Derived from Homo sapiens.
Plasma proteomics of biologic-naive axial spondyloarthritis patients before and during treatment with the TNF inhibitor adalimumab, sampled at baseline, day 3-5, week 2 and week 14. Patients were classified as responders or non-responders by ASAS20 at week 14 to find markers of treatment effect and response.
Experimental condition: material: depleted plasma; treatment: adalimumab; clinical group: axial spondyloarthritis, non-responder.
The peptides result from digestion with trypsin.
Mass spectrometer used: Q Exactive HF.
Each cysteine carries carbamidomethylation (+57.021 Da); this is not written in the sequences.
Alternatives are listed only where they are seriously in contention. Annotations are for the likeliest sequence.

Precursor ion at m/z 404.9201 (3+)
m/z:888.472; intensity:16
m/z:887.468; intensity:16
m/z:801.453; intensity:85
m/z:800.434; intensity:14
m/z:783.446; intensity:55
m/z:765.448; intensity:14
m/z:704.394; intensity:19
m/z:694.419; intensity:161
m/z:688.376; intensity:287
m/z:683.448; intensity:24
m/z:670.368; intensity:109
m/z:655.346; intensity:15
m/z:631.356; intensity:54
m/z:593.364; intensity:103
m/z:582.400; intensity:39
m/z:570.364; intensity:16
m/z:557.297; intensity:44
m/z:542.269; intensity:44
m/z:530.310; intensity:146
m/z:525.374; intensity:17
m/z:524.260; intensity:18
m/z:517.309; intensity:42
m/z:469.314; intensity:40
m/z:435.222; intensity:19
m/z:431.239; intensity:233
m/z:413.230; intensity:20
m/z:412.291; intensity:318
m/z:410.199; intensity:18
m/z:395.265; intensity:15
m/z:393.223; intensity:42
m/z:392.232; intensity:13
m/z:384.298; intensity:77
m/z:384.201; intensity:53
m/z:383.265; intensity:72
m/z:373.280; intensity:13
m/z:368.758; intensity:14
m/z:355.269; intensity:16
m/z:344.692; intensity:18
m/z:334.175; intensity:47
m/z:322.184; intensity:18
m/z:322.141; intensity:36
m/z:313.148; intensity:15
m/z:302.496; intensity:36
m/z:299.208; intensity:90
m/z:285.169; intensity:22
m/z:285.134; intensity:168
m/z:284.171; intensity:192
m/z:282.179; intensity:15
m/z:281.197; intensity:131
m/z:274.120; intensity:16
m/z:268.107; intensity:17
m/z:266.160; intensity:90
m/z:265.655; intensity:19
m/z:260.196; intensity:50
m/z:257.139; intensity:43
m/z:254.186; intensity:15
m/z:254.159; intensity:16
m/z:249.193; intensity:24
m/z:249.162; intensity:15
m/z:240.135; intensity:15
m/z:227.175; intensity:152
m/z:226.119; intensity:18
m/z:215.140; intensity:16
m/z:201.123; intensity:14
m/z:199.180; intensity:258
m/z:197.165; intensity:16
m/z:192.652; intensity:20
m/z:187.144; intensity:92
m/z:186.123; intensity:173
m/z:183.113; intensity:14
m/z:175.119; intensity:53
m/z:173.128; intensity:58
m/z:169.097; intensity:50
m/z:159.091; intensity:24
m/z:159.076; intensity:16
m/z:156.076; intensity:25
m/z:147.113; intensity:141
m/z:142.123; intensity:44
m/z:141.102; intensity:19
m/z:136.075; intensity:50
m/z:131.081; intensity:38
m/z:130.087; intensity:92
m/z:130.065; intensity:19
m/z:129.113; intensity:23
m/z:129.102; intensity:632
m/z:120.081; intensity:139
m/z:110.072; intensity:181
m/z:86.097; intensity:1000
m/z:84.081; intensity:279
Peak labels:
147.11	y1
284.17	y2
431.24	y3
530.31	y4
265.66	y4^2
631.36	y5
688.38	y6
344.69	y6^2
801.45	y7
186.12	b2
299.21	b3
412.29	b4
525.37	b5
582.40	b6
683.45	b7
129.10	y1-H2O
130.09	y1-NH3
266.16	y2-H2O
413.23	y3-H2O
670.37	y6-H2O
783.45	y7-H2O
392.23	y7-H2O^2
169.10	b2-NH3
281.20	b3-H2O
282.18	b3-NH3
141.10	b3-H2O^2
395.27	b4-NH3
254.19	b5-H2O^2
384.30	a4
131.08	GT-CO internal
159.08	GT internal
173.13	TV-CO internal
183.11	TV-H2O internal
199.18	LL-CO internal
201.12	TV internal
227.18	LL internal
257.14	FH-CO internal
285.13	FH internal
355.27	KLL internal
384.20	VFH internal
84.08	K-NH3 immonium
86.10	L/I immonium
110.07	H immonium
120.08	F immonium
Ranked matches:
1. GKLLIGTVFHK | 50%
2. GKILIGTVFHK | 50%
I/L variants: identical fragment masses.
Precursor neutral mass: 1211.738 Da